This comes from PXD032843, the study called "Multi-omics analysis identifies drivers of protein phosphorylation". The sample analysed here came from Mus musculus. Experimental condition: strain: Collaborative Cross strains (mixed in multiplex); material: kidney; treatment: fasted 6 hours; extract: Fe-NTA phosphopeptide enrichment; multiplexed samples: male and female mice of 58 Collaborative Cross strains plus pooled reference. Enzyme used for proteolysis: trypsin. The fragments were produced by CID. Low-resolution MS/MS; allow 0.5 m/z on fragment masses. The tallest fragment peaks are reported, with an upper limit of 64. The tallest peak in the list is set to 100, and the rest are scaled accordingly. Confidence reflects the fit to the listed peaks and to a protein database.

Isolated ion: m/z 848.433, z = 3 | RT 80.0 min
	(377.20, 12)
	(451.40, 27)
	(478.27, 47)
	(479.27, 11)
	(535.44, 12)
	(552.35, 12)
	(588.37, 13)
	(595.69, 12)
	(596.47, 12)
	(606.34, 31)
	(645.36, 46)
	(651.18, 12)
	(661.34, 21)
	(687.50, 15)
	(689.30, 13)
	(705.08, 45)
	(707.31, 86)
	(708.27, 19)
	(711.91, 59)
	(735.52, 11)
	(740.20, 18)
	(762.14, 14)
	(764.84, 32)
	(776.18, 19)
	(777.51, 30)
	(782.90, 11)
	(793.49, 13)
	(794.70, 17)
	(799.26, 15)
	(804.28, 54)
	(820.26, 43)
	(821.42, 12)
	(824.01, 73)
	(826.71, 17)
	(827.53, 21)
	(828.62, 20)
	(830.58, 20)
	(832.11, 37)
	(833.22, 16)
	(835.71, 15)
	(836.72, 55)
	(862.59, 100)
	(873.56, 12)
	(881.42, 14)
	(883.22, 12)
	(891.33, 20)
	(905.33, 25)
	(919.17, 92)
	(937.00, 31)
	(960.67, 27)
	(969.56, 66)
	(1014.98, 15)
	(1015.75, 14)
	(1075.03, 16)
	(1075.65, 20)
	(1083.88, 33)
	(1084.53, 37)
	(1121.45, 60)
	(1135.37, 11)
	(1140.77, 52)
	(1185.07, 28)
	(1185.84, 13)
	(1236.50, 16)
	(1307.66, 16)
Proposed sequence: (tmtpro)-LSEAVTSESVTDEAITQTMAR (99%)
Molecular formula: C99[13C]7H180N26[15N]2O41S; Matched intensity: 56%; From protein: Threonine synthase-like 2 (Thnsl2, Q80W22); Position in protein: 360-380; Stretches of unproven order: L1-V5, S9-V10, M19-A20
Annotation: 377.20 [y3]; 478.27 [y4]; 479.27 [y4 isotope]; 606.34 [y5 or a3]; 645.36 [b10-H2O 2+]; 705.08 [b11 2+ or b4]; 707.31 [y6]; 708.27 [y6 isotope]; 711.91 [y13 2+]; 762.14 [b12 2+]; 776.18 [y14 2+]; 804.28 [b5]; 820.26 [y7]; 821.42 [y7 isotope]; 826.71 [b13 2+]; 862.59 [b14 2+]; 891.33 [y8]; 905.33 [b6]; 919.17 [b15 2+]; 969.56 [b16 2+]; 1075.03 [b18-H2O 2+]; 1084.53 [b18 2+]; 1121.45 [b8]; 1135.37 [y10]; 1185.07 [b20 2+]; 1236.50 [y11]; 1307.66 [b10]